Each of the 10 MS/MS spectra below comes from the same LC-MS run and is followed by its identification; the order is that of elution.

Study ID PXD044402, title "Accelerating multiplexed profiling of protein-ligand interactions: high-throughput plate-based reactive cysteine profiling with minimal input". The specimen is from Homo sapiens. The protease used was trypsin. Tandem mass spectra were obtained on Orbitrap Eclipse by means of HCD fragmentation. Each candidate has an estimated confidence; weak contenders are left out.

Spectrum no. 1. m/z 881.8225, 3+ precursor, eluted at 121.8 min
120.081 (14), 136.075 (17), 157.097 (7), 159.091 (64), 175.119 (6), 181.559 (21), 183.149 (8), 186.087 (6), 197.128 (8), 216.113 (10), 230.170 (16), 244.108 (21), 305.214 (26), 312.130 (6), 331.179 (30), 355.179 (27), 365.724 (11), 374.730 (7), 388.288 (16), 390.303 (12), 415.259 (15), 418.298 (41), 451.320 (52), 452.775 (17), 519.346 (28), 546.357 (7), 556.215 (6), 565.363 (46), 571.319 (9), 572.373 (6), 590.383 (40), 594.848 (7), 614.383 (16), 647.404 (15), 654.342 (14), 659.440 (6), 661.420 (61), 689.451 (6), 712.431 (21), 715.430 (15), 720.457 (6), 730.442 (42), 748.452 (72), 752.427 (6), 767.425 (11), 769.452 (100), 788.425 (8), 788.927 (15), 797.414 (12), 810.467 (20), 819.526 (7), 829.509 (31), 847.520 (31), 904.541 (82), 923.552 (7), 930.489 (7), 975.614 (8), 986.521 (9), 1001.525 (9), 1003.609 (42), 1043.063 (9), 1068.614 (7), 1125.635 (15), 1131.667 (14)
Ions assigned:
  120.081 immonium F
  157.097 internal-VG
  159.091 immonium W
  186.087 internal-QG
  216.113 internal-GW-CO
  244.108 internal-GW
  305.214 whole tag
  390.303 a(1)
  418.298 b(1)
  451.320 y(1)
  519.346 b(2)
  565.363 y(2)
  572.373 b(3)-H2O
  590.383 b(3)
  661.420 b(4)
  712.431 y(3)
  720.457 a(5)
  730.442 b(5)-H2O
  748.452 b(5)
  752.427 y(4)-NH3
  769.452 y(4)
  819.526 a(6)
  829.509 b(6)-H2O
  847.520 b(6)
  904.541 b(7)
  975.614 a(8)
  1003.609 b(8)
  1068.614 y(6)
  1125.635 y(7)
  1131.667 b(9)
Plausible peptides:
- [TMTpro]-LTAASVGVQGSGWGWLGFNK[TMTpro] - 99%
Theoretical neutral mass: 2642.4466 Da; Bond coverage: 15 of 19; Residues the ladder does not order: G10-W13, W15-L16

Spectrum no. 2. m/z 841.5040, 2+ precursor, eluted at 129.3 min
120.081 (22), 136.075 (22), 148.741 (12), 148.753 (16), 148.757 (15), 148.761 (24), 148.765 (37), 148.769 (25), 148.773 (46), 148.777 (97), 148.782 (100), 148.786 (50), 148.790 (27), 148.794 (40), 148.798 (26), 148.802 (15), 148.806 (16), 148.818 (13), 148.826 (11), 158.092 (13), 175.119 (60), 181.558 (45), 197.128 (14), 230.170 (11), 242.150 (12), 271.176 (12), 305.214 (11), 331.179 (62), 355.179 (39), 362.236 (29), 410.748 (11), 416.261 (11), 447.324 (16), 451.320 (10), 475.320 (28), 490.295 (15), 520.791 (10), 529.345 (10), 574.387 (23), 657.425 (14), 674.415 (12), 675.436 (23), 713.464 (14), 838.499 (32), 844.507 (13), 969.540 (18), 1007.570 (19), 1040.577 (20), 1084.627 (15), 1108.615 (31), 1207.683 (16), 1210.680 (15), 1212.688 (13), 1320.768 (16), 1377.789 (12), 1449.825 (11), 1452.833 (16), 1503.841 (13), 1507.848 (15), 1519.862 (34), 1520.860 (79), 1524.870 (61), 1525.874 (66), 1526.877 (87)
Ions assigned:
  136.075 immonium Y
  158.092 y(1)-NH3
  175.119 y(1)
  242.150 internal-ALG
  271.176 y(2)-NH3
  305.214 whole tag
  362.236 b(1)
  447.324 a(2)
  475.320 b(2)
  529.345 y(5)
  574.387 b(3)
  657.425 b(4)-H2O
  675.436 b(4)
  713.464 y(7)
  838.499 b(5)
  844.507 y(8)
  969.540 b(6)
  1007.570 y(9)
  1040.577 b(7)
  1108.615 y(10)
  1207.683 y(11)
  1210.680 b(9)
  1320.768 y(12)
Plausible peptides:
- [TMTpro]-GLVTYMALGLALR - 99%
Theoretical neutral mass: 1680.9921 Da; Bond coverage: 10 of 12; Residues the ladder does not order: L10-L12

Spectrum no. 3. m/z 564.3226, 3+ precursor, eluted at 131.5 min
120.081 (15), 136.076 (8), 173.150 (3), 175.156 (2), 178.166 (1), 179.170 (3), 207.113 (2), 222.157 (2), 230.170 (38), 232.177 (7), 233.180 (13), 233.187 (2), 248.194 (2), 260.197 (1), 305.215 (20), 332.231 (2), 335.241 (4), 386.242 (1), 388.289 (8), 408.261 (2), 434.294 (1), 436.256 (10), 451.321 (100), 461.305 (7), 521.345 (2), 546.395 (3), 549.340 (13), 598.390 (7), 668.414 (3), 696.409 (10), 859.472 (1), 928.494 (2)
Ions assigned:
  120.081 immonium F
  136.076 immonium Y
  305.215 whole tag
  408.261 a(1)
  434.294 y(1)-NH3
  436.256 b(1)
  451.321 y(1)
  521.345 a(2)
  549.340 b(2)
  598.390 y(2)
  668.414 a(3)
  696.409 b(3)
  859.472 b(4)
  928.494 b(5)-H2O
Plausible peptides:
- [TMTpro]-MLFYSFFK[TMTpro] - 99%
Theoretical neutral mass: 1689.9450 Da; Bond coverage: 6 of 7; Residues the ladder does not order: S5-F6

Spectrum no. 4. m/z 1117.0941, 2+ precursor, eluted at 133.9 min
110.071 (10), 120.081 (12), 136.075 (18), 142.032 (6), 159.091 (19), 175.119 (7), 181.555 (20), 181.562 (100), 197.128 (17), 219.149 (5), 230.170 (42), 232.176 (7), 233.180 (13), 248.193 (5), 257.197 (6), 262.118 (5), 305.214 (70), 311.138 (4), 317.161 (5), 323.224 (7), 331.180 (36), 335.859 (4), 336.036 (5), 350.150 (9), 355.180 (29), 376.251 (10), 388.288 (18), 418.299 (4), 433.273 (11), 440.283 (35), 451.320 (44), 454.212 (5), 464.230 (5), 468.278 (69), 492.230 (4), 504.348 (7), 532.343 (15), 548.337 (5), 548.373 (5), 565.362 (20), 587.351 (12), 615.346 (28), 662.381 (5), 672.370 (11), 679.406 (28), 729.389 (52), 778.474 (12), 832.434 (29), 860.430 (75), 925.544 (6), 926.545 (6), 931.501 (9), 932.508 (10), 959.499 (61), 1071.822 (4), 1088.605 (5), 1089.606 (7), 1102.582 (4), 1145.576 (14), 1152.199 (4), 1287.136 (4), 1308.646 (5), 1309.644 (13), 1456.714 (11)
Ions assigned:
  120.081 immonium F
  136.075 immonium Y
  159.091 immonium W
  262.118 internal-FGG
  305.214 whole tag
  311.138 internal-YF
  350.150 internal-WY
  440.283 a(1)
  451.320 y(1)
  468.278 b(1)
  548.337 y(2)-NH3
  565.362 y(2)
  587.351 a(2)
  615.346 b(2)
  662.381 y(3)-NH3
  672.370 b(3)
  679.406 y(3)
  729.389 b(4)
  778.474 y(4)
  832.434 a(5)
  860.430 b(5)
  925.544 y(5)
  926.545 y(5) isotope
  931.501 a(6)
  932.508 a(6) isotope
  959.499 b(6)
  1088.605 y(6)
  1145.576 b(7)
  1308.646 b(8)
Plausible peptides:
- [TMTpro]-YFGGMVWYFVNNK[TMTpro] - 99%
Theoretical neutral mass: 2232.1687 Da; Bond coverage: 12 of 12; Residues the ladder does not order: none

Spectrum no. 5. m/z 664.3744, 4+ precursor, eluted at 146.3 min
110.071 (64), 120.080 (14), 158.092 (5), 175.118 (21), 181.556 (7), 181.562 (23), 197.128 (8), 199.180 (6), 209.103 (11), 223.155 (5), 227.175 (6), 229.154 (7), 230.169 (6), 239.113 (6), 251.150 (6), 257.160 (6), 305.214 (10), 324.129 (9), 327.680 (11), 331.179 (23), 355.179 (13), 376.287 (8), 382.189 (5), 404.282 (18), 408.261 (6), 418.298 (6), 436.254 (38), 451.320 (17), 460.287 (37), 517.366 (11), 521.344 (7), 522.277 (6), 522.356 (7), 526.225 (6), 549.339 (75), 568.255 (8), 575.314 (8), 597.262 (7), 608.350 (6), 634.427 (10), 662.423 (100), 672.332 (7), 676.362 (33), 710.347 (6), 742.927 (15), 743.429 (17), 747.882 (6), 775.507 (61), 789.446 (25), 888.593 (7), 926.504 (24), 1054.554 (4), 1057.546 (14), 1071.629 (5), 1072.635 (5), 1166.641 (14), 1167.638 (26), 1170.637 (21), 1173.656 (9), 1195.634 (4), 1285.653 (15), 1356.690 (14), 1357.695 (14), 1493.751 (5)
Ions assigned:
  110.071 immonium H
  158.092 y(1)-NH3
  175.118 y(1)
  199.180 internal-LL-CO
  209.103 internal-HA
  223.155 internal-HL-CO
  227.175 internal-LL
  239.113 internal-TH
  251.150 internal-HL
  257.160 y(2)-NH3
  305.214 whole tag
  324.129 internal-HAD
  382.189 internal-IMH
  408.261 a(1)
  436.254 b(1)
  460.287 y(4)
  521.344 a(2)
  549.339 b(2)
  575.314 y(5)
  634.427 a(3)
  662.423 b(3)
  676.362 y(6)
  742.927 b(11)++
  743.429 b(11)++ isotope
  775.507 b(4)
  789.446 y(7)
  888.593 b(5)
  926.504 y(8)
  1057.546 y(9)
  1170.637 y(10)
  1285.653 y(11)
  1356.690 y(12)
  1357.695 y(12) isotope
  1493.751 y(13)
Plausible peptides:
- [TMTpro]-MLLIIATTHADIMHLTDSVVR - 99%
Theoretical neutral mass: 2653.4620 Da; Bond coverage: 16 of 20; Residues the ladder does not order: A6-T8, S18-V20

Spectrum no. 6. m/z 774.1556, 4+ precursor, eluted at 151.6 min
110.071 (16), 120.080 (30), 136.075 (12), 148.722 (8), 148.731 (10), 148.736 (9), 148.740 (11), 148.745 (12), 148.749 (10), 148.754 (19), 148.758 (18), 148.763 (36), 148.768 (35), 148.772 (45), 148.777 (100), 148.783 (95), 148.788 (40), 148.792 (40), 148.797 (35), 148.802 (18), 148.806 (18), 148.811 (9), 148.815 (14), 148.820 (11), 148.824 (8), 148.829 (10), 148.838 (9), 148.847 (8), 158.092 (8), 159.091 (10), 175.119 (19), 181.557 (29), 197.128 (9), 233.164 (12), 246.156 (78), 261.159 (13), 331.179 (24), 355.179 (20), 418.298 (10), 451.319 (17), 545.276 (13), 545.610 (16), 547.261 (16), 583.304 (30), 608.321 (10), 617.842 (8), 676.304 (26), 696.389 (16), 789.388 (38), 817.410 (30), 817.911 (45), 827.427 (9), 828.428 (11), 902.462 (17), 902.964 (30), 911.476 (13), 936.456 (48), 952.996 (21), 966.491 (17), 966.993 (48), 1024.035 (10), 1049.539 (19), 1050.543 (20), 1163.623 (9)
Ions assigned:
  110.071 immonium H
  120.080 immonium F
  136.075 immonium Y
  158.092 y(1)-NH3
  159.091 immonium W
  175.119 y(1)
  246.156 y(2)
  545.276 b(11)+++
  545.610 b(11)+++ isotope
  547.261 y(4)
  583.304 b(2)
  676.304 y(5)
  696.389 b(3)
  789.388 y(6)
  817.410 b(11)++
  817.911 b(11)++ isotope
  827.427 b(4)
  902.462 b(13)++
  902.964 b(13)++ isotope
  936.456 y(7)
  966.491 b(14)++
  1049.539 y(8)
  1050.543 y(8) isotope
Plausible peptides:
- [TMTpro]-YDIMHLRPMGDLGQLLFLEWDAR - 99%
Theoretical neutral mass: 3092.5901 Da; Bond coverage: 13 of 22; Residues the ladder does not order: Y1-D2, H5-D11, L12-G13, W20-D21

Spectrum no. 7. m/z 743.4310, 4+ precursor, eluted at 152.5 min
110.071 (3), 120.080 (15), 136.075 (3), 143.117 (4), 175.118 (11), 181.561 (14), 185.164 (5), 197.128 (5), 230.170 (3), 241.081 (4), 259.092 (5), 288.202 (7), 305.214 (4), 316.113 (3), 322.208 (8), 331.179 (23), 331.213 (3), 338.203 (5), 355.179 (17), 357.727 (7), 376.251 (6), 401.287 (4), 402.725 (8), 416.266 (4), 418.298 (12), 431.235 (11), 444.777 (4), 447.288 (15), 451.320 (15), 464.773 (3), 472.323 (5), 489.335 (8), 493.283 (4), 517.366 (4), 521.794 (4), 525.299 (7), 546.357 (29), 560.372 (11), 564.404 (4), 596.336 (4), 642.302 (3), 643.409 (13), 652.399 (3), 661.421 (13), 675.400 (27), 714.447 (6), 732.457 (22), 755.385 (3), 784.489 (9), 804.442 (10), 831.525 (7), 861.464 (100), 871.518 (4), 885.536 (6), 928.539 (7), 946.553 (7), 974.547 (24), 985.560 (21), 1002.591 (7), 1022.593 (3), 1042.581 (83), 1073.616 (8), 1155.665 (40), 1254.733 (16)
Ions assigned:
  110.071 immonium H
  120.080 immonium F
  136.075 immonium Y
  305.214 whole tag
  418.298 b(1)
  451.320 y(1)
  489.335 b(2)
  560.372 b(3)
  564.404 y(2)
  643.409 b(4)-H2O
  661.421 b(4)
  714.447 b(5)-H2O
  732.457 b(5)
  784.489 y(4)
  831.525 b(6)
  885.536 y(5)
  1002.591 b(9)
  1022.593 y(6)
Plausible peptides:
- [TMTpro]-LAATAVGGGFFLLQLANHTGYIK[TMTpro] - 99%
Theoretical neutral mass: 2969.6988 Da; Bond coverage: 12 of 22; Residues the ladder does not order: F10-N17, G20-Y21

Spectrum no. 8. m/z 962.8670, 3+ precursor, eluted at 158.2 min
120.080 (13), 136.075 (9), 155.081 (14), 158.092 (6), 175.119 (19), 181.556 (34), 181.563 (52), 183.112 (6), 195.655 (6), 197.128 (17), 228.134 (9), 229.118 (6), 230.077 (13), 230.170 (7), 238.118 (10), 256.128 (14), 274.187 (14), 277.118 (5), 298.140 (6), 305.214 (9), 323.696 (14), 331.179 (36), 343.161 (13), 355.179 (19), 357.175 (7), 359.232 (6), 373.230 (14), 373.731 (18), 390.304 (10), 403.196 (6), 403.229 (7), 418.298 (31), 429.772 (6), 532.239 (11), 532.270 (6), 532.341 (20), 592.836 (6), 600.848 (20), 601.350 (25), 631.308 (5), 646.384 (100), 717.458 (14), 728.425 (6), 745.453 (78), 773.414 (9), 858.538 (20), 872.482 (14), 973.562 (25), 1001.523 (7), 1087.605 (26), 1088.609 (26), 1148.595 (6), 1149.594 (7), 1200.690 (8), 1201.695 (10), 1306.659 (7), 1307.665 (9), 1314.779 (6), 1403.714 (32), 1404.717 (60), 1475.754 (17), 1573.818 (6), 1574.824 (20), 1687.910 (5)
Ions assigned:
  120.080 immonium F
  155.081 internal-PG
  158.092 y(1)-NH3
  175.119 y(1)
  228.134 internal-NL
  229.118 internal-ID
  230.077 internal-DN
  238.118 internal-PGT-H2O
  256.128 internal-PGT
  274.187 y(2)
  277.118 internal-FE
  305.214 whole tag
  343.161 internal-IDN
  357.175 internal-EVQ
  390.304 a(1)
  403.196 internal-PGTF
  403.229 y(3)
  418.298 b(1)
  532.239 internal-PGTFE
  532.270 y(4)
  532.341 b(2)
  631.308 internal-PGTFEV
  646.384 b(3)
  717.458 a(4)
  728.425 b(4)-NH3
  745.453 b(4)
  773.414 y(6)
  858.538 b(5)
  872.482 y(7)
  973.562 b(6)
  1001.523 y(8)
  1087.605 b(7)
  1088.609 b(7) isotope
  1148.595 y(9)
  1149.594 y(9) isotope
  1200.690 b(8)
  1201.695 b(8) isotope
  1306.659 y(11)
  1307.665 y(11) isotope
  1403.714 y(12)
  1573.818 y(14)
Plausible peptides:
- [TMTpro]-INNVIDNLIVAPGTFEVQIEEVR - 99%
Theoretical neutral mass: 2885.5823 Da; Bond coverage: 19 of 22; Residues the ladder does not order: V10-A11, G13-T14, Q18-I19

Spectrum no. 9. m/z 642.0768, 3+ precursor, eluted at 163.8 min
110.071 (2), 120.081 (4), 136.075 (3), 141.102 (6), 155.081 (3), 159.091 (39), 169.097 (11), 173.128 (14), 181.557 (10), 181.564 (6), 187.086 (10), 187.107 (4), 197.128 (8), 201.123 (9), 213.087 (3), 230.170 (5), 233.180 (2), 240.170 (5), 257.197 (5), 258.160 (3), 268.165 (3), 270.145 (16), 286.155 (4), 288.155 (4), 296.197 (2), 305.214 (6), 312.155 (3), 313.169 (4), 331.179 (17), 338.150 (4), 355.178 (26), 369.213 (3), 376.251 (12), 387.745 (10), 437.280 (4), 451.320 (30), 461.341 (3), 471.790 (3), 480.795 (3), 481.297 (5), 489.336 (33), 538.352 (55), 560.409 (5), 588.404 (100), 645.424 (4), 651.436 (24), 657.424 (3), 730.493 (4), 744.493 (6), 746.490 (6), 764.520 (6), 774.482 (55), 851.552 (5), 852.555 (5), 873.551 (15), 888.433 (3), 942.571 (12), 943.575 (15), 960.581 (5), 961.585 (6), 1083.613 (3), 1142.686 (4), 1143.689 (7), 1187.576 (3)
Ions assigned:
  159.091 immonium W
  169.097 internal-VS-H2O
  173.128 internal-SL-CO
  187.107 internal-VS
  201.123 internal-SL
  258.160 internal-VW-CO
  270.145 internal-SLS-H2O
  286.155 internal-VW
  288.155 internal-SLS
  305.214 whole tag
  376.251 b(1)
  451.320 y(1)
  461.341 a(2)
  489.336 b(2)
  538.352 y(2)
  560.409 a(3)
  588.404 b(3)
  651.436 y(3)
  746.490 a(4)
  764.520 y(4)
  774.482 b(4)
  851.552 y(5)
  852.555 y(5) isotope
  873.551 b(5)
  942.571 b(6)-H2O
  960.581 b(6)
  961.585 b(6) isotope
  1142.686 b(8)-H2O
Plausible peptides:
- [TMTpro]-ALVWVSLSLLSK[TMTpro] - 99%
Theoretical neutral mass: 1923.2054 Da; Bond coverage: 11 of 11; Residues the ladder does not order: none

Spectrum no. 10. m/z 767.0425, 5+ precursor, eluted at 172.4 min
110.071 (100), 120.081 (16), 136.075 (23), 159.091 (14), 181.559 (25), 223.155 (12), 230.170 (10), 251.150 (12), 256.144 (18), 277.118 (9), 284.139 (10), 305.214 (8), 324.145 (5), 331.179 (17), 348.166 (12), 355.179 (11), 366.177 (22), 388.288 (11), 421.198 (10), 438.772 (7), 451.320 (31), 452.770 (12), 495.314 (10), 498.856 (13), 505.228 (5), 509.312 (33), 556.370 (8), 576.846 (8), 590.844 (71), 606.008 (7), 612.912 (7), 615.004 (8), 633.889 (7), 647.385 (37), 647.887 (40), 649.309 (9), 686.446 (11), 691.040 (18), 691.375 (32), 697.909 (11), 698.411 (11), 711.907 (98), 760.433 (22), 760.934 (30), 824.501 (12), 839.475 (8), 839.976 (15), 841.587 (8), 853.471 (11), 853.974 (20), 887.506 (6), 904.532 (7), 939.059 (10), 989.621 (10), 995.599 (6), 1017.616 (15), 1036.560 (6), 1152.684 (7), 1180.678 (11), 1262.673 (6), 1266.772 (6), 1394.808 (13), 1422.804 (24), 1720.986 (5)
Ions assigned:
  110.071 immonium H
  120.081 immonium F
  136.075 immonium Y
  159.091 immonium W
  223.155 internal-HL-CO
  251.150 internal-HL
  256.144 internal-PW-CO
  277.118 internal-FE
  284.139 internal-PW
  305.214 whole tag
  324.145 internal-WH
  366.177 internal-HLD
  421.198 internal-PWH
  451.320 y(1)
  452.770 b(6)++
  498.856 y(3)++
  505.228 internal-DIFE
  509.312 b(7)++
  556.370 y(4)++
  590.844 b(8)++
  612.912 y(5)++
  615.004 b(13)+++
  647.385 b(9)++
  647.887 b(9)++ isotope
  649.309 internal-PWHLD
  686.446 y(6)++
  691.040 b(15)+++
  691.375 b(15)+++ isotope
  711.907 b(10)++
  760.433 b(11)++
  760.934 b(11)++ isotope
  824.501 y(8)++
  853.471 b(12)++
  853.974 b(12)++ isotope
  887.506 b(6)-NH3
  904.532 b(6)
  989.621 a(7)
  1017.616 b(7)
  1152.684 a(8)
  1180.678 b(8)
  1394.808 a(10)
  1422.804 b(10)
Plausible peptides:
- [TMTpro]-RPGAFAIYLEPWHLDIFEFLDLK[TMTpro]K[TMTpro] - 99%
Theoretical neutral mass: 3830.1745 Da; Bond coverage: 15 of 23; Residues the ladder does not order: R1-A6, L14-D15, F17-E18, L22-K23